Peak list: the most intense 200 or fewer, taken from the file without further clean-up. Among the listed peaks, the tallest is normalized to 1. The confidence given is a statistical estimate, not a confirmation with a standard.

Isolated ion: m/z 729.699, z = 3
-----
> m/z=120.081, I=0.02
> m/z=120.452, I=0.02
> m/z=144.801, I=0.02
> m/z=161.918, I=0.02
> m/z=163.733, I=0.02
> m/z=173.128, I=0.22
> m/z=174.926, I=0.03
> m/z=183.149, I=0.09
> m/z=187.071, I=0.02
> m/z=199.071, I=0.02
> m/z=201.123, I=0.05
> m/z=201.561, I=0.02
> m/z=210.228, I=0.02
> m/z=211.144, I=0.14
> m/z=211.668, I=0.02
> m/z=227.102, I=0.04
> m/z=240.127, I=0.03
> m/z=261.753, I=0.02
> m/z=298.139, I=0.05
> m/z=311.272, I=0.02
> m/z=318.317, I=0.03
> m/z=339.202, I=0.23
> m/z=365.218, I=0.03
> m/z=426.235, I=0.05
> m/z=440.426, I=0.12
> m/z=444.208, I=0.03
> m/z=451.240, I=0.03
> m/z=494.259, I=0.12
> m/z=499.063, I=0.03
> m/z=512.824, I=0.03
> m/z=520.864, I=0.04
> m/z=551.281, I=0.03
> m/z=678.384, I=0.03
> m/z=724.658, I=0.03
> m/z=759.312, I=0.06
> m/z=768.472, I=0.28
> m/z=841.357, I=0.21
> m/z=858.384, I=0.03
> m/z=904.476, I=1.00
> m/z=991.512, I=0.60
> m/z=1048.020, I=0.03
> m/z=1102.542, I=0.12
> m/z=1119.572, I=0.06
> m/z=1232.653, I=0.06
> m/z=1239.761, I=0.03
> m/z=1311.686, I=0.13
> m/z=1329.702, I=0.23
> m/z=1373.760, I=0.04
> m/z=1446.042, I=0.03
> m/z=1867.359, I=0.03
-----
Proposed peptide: SLNEGEEVPLQSPEAIEAFK (confidence 99%)
Modified residues: none
Theoretical neutral mass: 2186.0743 Da
Explained intensity: 79%
Bond coverage: 11 of 19
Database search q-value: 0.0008
Observed mass: 2186.075 Da
Peaks accounted for: 365.218 y3, 494.259 y4, 678.384 y6, 904.476 y8, 991.512 y9, 1119.572 y10, 1232.653 y11, 1329.702 y12, 201.123 b2, 444.208 b4, 759.312 b7, 858.384 b8, 1102.542 y10-NH3, 551.281 y10-H2O++, 1311.686 y12-H2O, 298.139 b3-NH3, 841.357 b8-NH3, 173.128 a2, 183.149 int. PL-CO, 187.071 int. EG, 211.144 int. PL, 227.102 int. PE, 339.202 int. PLQ, 426.235 int. PLQS, 120.081 imm F

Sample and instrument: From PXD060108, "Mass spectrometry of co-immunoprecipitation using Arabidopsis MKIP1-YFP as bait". Organism: Arabidopsis thaliana. Conditions of this sample: strain: Col-0; extract: anti-YFP co-immunoprecipitate. Protease used: trypsin. Which instrument? Q Exactive. Multiply charged fragments may be listed at their singly charged m/z, since the data were charge-deconvoluted.